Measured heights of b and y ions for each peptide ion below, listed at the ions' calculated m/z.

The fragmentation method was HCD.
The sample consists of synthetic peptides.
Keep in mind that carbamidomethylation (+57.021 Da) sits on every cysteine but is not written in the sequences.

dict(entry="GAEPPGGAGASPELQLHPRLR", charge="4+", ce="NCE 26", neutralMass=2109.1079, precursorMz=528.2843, mass_to_charge=np.array([129.066, 258.108, 339.712, 355.161, 396.254, 420.251, 449.261, 460.283, 516.825, 566.257, 581.346, 585.992, 618.343, 629.873, 637.294, 673.389, 694.315, 708.907, 737.418, 765.353, 772.936, 801.447, 829.958, 852.385, 878.484]), intensity=np.array([12.00, 6.00, 1.00, 1.00, 1.00, 36.01, 9.00, 4.00, 9.00, 4.00, 7.00, 28.00, 100.00, 58.98, 3.00, 17.00, 5.00, 3.00, 9.00, 4.00, 1.00, 2.00, 3.00, 2.00, 4.00]), assignment=["b2", "b3", "y5++", "b4", "y6++", "y10+++", "y11+++", "y7++", "y8++", "b7", "y9++", "y17+++", "y18+++", "y10++", "b8", "y11++", "b9", "y12++", "y13++", "b10", "y14++", "y15++", "y16++", "b11", "y17++"])

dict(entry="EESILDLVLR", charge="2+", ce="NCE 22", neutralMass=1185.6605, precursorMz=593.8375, mass_to_charge=np.array([175.119, 259.092, 288.203, 346.124, 387.271, 421.279, 459.209, 464.795, 500.355, 572.293, 615.382, 687.320, 728.466, 800.404, 841.551, 899.472, 928.583]), intensity=np.array([12.00, 22.00, 23.00, 8.00, 21.00, 4.00, 7.00, 6.00, 18.99, 4.00, 71.00, 2.00, 100.00, 1.00, 11.00, 1.00, 35.01]), assignment=["y1", "b2", "y2", "b3", "y3", "y7++", "b4", "y8++", "y4", "b5", "y5", "b6", "y6", "b7", "y7", "b8", "y8"])

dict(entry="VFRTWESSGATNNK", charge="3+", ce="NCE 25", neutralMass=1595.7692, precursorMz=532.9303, mass_to_charge=np.array([147.113, 247.144, 261.156, 274.145, 302.656, 345.690, 346.172, 375.199, 389.688, 403.245, 410.211, 453.727, 476.246, 497.243, 504.293, 525.754, 547.283, 561.272, 604.305, 675.823, 690.372, 691.337, 749.358, 778.369, 819.415, 906.447, 993.479, 1050.500]), intensity=np.array([3.00, 5.00, 4.00, 3.00, 4.00, 8.00, 18.01, 8.00, 13.00, 3.00, 31.01, 18.99, 35.01, 6.00, 8.00, 5.00, 27.00, 3.00, 100.00, 26.00, 28.00, 56.98, 35.01, 52.98, 49.00, 20.00, 7.00, 5.00]), assignment=["y1", "b2", "y2", "y5++", "y6++", "b5++", "y7++", "y3", "y8++", "b3", "b6++", "b7++", "y4", "b8++", "b4", "b9++", "y5", "b10++", "y6", "y12++", "b5", "y7", "y13++", "y8", "b6", "b7", "b8", "b9"])

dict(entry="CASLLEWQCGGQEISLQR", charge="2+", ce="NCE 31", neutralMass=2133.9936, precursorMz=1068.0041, mass_to_charge=np.array([175.119, 232.075, 303.178, 319.107, 416.262, 432.191, 503.294, 616.378, 674.318, 745.420, 930.500, 987.522, 1147.552, 1275.611, 1461.690, 1590.733]), intensity=np.array([38.99, 42.99, 22.00, 89.01, 21.00, 21.00, 100.00, 27.00, 11.00, 26.00, 21.00, 66.99, 98.00, 71.00, 97.02, 60.99]), assignment=["y1", "b2", "y2", "b3", "y3", "b4", "y4", "y5", "b6", "y6", "y8", "y9", "y10", "y11", "y12", "y13"])

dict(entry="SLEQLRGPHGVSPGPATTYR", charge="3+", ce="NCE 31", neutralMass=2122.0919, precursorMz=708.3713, mass_to_charge=np.array([175.119, 201.123, 330.166, 338.182, 354.687, 383.198, 392.719, 431.725, 439.230, 441.246, 458.225, 475.241, 509.775, 538.286, 540.278, 571.309, 587.820, 611.315, 621.815, 631.336, 679.862, 698.852, 708.367, 727.410, 765.389, 776.903, 784.431, 792.418, 833.445, 862.442, 881.484, 897.474, 949.474, 961.995, 1018.543, 1048.542, 1075.564, 1105.564, 1174.633, 1242.623, 1261.665]), intensity=np.array([8.00, 23.00, 5.00, 2.00, 14.00, 4.00, 2.00, 32.01, 5.00, 1.00, 4.00, 9.00, 41.99, 97.02, 9.00, 2.00, 35.01, 6.00, 2.00, 41.99, 3.00, 3.00, 97.02, 10.00, 37.01, 9.00, 13.00, 2.00, 11.00, 100.00, 3.00, 15.00, 62.01, 34.01, 9.00, 9.00, 5.00, 24.00, 6.00, 2.00, 7.00]), assignment=["y1", "b2", "b3", "y2", "y6++", "y7++", "b7++", "y8++", "y3", "b8++", "b4", "y9++", "b9++", "b10++", "y4", "b5", "b11++", "y5", "y12++", "b12++", "b13++", "y14++", "y6", "b6", "y7", "y15++", "b7", "b16++", "y16++", "y8", "b8", "y17++", "y9", "y18++", "b9", "y10", "b10", "y11", "b11", "y12", "b12"])

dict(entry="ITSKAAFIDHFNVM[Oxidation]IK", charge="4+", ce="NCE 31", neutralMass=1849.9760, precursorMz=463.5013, mass_to_charge=np.array([147.113, 215.139, 260.197, 407.232, 452.739, 474.263, 510.253, 517.278, 546.289, 566.795, 568.964, 579.971, 620.344, 640.329, 675.847, 711.366, 767.412, 775.413, 1019.498]), intensity=np.array([83.01, 38.99, 31.01, 12.00, 38.99, 45.00, 13.00, 25.00, 29.00, 14.00, 10.00, 72.02, 29.00, 35.01, 49.00, 100.00, 38.99, 27.00, 13.00]), assignment=["y1", "b2", "y2", "y3", "y7++", "b9++", "y8++", "y13+++", "y14+++", "y9++", "b15+++", "y15+++", "y5", "y10++", "y11++", "y12++", "y6", "y13++", "y8"])

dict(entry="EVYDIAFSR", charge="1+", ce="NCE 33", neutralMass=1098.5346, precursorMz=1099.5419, mass_to_charge=np.array([175.119, 229.118, 262.151, 392.182, 409.219, 480.257, 507.209, 593.341, 620.293, 691.330, 708.367, 838.398, 871.431, 970.499]), intensity=np.array([17.00, 8.00, 5.00, 12.00, 5.00, 9.00, 24.00, 100.00, 8.00, 12.00, 4.00, 2.00, 2.00, 9.00]), assignment=["y1", "b2", "y2", "b3", "y3", "y4", "b4", "y5", "b5", "b6", "y6", "b7", "y7", "y8"])

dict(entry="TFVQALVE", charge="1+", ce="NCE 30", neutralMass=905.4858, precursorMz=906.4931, mass_to_charge=np.array([148.060, 249.123, 348.192, 476.250, 547.287, 660.372]), intensity=np.array([18.01, 100.00, 49.00, 36.01, 97.02, 42.99]), assignment=["y1", "b2", "b3", "b4", "b5", "b6"])

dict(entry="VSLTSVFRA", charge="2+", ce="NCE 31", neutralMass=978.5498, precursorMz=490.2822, mass_to_charge=np.array([187.108, 246.156, 300.192, 340.690, 393.224, 397.232, 401.239, 492.293, 579.325, 680.373, 734.408, 793.457, 880.489]), intensity=np.array([31.01, 6.00, 3.00, 3.00, 14.00, 2.00, 5.00, 18.01, 72.02, 100.00, 1.00, 52.98, 50.00]), assignment=["b2", "y2", "b3", "y6++", "y3", "y7++", "b4", "y4", "y5", "y6", "b7", "y7", "y8"])

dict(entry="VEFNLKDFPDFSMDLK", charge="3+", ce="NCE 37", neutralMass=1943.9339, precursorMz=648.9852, mass_to_charge=np.array([147.113, 229.118, 260.197, 375.224, 376.187, 506.264, 593.296, 603.295, 671.821, 740.365, 846.436, 855.392, 952.444, 1099.513, 1214.540, 1342.635]), intensity=np.array([65.53, 100.00, 77.59, 29.32, 10.35, 12.07, 46.56, 8.62, 10.35, 51.71, 8.62, 36.21, 77.59, 34.47, 51.71, 12.07]), assignment=["y1", "b2", "y2", "y3", "b3", "y4", "y5", "b10++", "y11++", "y6", "b7", "y7", "y8", "y9", "y10", "y11"])